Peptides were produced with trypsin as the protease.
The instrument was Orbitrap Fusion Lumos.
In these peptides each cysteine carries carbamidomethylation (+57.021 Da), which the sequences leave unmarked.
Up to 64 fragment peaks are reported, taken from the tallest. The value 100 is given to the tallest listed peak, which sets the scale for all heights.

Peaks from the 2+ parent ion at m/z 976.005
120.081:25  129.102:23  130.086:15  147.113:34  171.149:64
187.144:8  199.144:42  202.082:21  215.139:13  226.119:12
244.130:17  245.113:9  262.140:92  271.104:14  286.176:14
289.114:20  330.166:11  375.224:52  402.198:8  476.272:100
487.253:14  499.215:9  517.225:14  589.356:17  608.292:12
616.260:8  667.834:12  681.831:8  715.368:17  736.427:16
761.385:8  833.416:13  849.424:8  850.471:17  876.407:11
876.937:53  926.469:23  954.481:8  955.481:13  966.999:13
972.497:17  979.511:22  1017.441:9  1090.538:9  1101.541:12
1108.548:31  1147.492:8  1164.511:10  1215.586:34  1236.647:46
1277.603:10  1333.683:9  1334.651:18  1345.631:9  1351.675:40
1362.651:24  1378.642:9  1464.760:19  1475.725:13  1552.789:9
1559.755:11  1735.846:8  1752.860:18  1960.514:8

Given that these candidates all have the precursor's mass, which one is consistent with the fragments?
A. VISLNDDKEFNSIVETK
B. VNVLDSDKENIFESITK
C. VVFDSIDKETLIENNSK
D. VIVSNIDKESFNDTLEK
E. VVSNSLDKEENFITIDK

Answer E: VVSNSLDKEENFITIDK. Matched b and y ions by option: 7 for A, 2 for B, 5 for C, 2 for D and 27 for E.

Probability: 99%
Fragment matches:
- y4, 476.272
- y2, 262.140
- a2, 171.149
- y15 2+, 876.937
- y3, 375.224
- y10, 1236.647
- b2, 199.144
- y11, 1351.675
- y1, 147.113
- b11, 1215.586
- y9, 1108.548
- imm(F), 120.081
- b12, 1362.651
- y1-H2O, 129.102
- y16 2+, 926.469
- y8, 979.511
- internal SN, 202.082
- internal SNS, 289.114
- y12, 1464.760
- y15, 1752.860
- y11-NH3, 1334.651
- b7, 715.368
- y2-H2O, 244.130
- y7, 850.471
- b9, 972.497
- y5, 589.356
- y6, 736.427
- y1-NH3, 130.086
- b5, 487.253
- internal SNS-H2O, 271.104
- b3, 286.176
- parent-H2O 2+, 966.999
- y14 2+, 833.416
- b13, 1475.725
- b9-NH3, 955.481
- internal IT, 215.139
- b11 2+, 608.292
- b10, 1101.541
- y11-NH3 2+, 667.834
- b14-NH3, 1559.755
- internal TID, 330.166
- y2-NH3, 245.113
- y9-H2O, 1090.538
- b12-NH3, 1345.631
- b9-H2O, 954.481
- internal SNSL, 402.198
- y15-NH3, 1735.846
- internal IT-CO, 187.144
- b12 2+, 681.831